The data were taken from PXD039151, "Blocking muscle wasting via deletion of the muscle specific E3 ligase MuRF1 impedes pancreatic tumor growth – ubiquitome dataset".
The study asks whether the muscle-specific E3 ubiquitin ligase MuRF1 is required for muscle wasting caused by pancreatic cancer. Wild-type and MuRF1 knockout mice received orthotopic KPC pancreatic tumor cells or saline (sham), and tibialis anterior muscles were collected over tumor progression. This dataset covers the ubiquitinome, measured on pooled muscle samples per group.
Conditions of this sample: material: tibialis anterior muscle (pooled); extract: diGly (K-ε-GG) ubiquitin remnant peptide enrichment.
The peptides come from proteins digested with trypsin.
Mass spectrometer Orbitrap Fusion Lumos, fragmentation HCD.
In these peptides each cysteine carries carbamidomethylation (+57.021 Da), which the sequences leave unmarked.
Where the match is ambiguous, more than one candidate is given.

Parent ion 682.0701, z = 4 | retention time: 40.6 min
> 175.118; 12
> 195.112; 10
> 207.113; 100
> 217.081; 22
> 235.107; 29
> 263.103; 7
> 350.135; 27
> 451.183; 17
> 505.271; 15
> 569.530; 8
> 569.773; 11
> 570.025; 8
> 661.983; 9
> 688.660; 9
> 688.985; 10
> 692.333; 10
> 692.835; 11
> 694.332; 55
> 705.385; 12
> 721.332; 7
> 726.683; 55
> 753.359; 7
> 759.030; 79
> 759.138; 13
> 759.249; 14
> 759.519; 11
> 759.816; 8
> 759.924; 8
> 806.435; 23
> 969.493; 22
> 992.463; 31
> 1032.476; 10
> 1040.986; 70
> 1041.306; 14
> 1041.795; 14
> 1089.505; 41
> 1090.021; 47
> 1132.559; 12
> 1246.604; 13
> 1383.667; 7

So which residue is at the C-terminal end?
Arginine, symbol R.

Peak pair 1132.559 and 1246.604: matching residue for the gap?
Observed difference: 114.045. Matching residue: asparagine (N). Residue mass: 114.043.

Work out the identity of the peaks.
175.118: y1 | 195.112: int(PP) | 207.113: a2 | 217.081: int(DT) | 235.107: b2 | 263.103: int(FD) | 350.135: b3 | 451.183: b4 | 505.271: y4 | 661.983: y16(3+) | 692.333: y11(2+) | 692.835: y11(2+) iso1 | 694.332: y17(3+) | 705.385: y6 | 726.683: y18(3+) | 759.030: y19(3+) | 806.435: y7 | 969.493: y8 | 992.463: y16(2+) | 1032.476: y17-NH3(2+) | 1040.986: y17(2+) | 1089.505: y18(2+) | 1132.559: y9 | 1246.604: y10 | 1383.667: y11

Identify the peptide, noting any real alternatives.
SFDTPPPPMDEKHNYYTSISKDR (prob. 0.99)

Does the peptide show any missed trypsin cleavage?
The chain stayed uncut after K12 and K21, which makes 2.

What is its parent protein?
Phosphoglycerate mutase 2 (Pgam2, O70250), residues 118 to 140.